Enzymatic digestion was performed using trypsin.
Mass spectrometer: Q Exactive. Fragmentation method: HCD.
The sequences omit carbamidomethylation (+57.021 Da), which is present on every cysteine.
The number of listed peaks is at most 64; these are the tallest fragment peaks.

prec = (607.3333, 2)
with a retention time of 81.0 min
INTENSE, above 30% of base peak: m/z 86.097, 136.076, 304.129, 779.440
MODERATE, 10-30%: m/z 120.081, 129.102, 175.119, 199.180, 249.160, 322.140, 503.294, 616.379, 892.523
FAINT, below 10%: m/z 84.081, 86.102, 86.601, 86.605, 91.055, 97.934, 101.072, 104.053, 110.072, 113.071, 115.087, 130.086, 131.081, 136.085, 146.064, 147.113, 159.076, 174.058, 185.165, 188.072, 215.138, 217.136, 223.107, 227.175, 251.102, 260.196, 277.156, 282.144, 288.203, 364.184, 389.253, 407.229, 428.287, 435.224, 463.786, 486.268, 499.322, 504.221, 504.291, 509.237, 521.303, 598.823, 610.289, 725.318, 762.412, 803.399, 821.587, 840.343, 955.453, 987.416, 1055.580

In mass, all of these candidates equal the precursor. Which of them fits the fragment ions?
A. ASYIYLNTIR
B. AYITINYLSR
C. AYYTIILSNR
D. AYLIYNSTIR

Answer: A
The b and y ions that match come to 11 for A, 1 for B, 1 for C and 3 for D.

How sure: 99%
Ion assignments: 86.10 [immonium L/I], 131.08 [a2], 136.08 [immonium Y], 159.08 [b2], 175.12 [y1], 215.14 [int TI], 223.11 [int SY-CO], 249.16 [int YI-CO], 251.10 [int SY], 277.16 [int YI], 288.20 [y2], 304.13 [b3-H2O], 322.14 [b3], 364.18 [int SYI], 389.25 [y3], 407.23 [a4], 435.22 [b4], 486.27 [y4-NH3], 503.29 [y4], 598.82 [precursor-NH3++], 616.38 [y5], 762.41 [y6-NH3], 779.44 [y6], 892.52 [y7], 1055.58 [y8]